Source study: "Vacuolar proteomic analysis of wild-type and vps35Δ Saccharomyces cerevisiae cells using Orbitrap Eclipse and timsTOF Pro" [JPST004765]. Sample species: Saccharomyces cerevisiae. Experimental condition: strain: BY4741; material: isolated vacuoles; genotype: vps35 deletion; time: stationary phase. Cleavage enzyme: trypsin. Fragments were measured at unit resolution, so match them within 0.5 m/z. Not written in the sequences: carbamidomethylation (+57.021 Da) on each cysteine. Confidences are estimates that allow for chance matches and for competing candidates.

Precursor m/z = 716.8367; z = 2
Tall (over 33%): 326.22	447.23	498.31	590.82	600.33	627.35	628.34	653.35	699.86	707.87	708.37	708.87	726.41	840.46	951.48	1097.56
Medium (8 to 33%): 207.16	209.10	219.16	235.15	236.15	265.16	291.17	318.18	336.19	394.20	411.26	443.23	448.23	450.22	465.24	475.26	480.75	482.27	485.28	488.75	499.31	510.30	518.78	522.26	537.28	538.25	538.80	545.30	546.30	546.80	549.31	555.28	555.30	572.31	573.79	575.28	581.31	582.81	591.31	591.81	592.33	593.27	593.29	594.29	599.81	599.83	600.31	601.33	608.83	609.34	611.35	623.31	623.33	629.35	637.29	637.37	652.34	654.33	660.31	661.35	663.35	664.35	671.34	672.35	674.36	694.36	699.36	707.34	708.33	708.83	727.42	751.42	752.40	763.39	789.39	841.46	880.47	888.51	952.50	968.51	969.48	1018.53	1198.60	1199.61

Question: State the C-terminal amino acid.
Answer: The residue is alanine (A).

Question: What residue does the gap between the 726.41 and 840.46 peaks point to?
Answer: It works out to 114.05, which fits asparagine (N) (residue mass 114.04).

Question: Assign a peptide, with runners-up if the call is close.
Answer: AYTEQNVETAHVA
Probability: 99%

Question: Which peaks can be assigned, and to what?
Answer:
m/z 207.16: a2
m/z 235.15: b2
m/z 318.18: b3-H2O
m/z 326.22: y3
m/z 336.19: b3
m/z 447.23: b4-H2O
m/z 448.23: b4-H2O 13C
m/z 465.24: b4
m/z 498.31: y5
m/z 499.31: y5 13C
m/z 549.31: y10 2+
m/z 575.28: b5-H2O
m/z 593.29: b5
m/z 599.83: y11 2+
m/z 609.34: y6-H2O
m/z 627.35: y6
m/z 628.34: y6 13C
m/z 707.34: b6
m/z 707.87: precursor-H2O 2+
m/z 726.41: y7
m/z 727.42: y7 13C
m/z 789.39: b7-NH3
m/z 840.46: y8
m/z 841.46: y8 13C
m/z 968.51: y9
m/z 969.48: y9 13C
m/z 1097.56: y10
m/z 1198.60: y11
m/z 1199.61: y11 13C

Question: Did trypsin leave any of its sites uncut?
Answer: Count: 0.